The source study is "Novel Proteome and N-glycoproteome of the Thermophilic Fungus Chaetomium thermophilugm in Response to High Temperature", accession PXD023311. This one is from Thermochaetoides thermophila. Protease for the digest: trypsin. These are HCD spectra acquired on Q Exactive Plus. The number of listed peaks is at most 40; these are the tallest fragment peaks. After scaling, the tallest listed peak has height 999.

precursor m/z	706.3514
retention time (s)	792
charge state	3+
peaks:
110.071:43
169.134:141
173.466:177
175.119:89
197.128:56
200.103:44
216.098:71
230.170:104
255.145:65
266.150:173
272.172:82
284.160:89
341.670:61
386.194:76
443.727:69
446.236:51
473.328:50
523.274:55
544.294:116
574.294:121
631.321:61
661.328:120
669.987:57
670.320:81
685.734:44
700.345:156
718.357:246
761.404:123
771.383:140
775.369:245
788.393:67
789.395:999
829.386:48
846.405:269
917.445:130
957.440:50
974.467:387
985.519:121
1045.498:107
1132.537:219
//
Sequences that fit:
1. [+229.1629]-QADSSAPVSAGAANSGASSPR (near certain)
Molecular formula: C82[13C]4H142N27[15N]O34
Calculated mass: 2116.0348 Da
Mass error: -1.1 ppm
Matched intensity: 86%
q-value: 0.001
Neutral mass: 2116.032 Da
Ions assigned: 789.395 b6; 974.467 y11; 846.405 y9; 718.357 b5; 775.369 y8; 1132.537 y13; 266.150 internal-PVS-H2O; 700.345 y16^2; 169.134 internal-PV-CO; 771.383 b6-H2O; 917.445 y10; 761.404 a6; 574.294 y6; 985.519 b8; 661.328 y7; 544.294 b3; 1045.498 y12; 230.170 whole tag; 284.160 internal-PVS; 175.119 y1; 272.172 y2; 216.098 internal-SAG; 255.145 y2-NH3; 631.321 b4; 197.128 internal-PV; 446.236 y4; 957.440 y11-NH3; 829.386 y9-NH3; 200.103 internal-AGA